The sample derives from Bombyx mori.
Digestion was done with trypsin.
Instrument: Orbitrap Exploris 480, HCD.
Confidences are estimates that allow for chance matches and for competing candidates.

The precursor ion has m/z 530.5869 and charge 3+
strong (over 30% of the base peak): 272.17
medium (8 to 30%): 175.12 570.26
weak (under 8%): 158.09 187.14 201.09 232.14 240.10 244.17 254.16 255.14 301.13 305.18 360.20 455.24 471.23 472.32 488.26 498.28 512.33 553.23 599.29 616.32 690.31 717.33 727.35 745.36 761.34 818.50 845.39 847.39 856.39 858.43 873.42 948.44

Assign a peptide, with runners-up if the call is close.
RPSNDFQEQQQGR
P(correct): 0.99

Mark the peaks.
y1-NH3: 158.09
y1: 175.12
y2: 232.14
b2: 254.16
y3: 360.20
b4: 455.24
y4-NH3: 471.23
y4: 488.26
b5-NH3: 553.23
b5: 570.26
y5-NH3: 599.29
y5: 616.32
b6: 717.33
y6-H2O: 727.35
y6: 745.36
b7: 845.39
y7-NH3: 856.39
y7: 873.42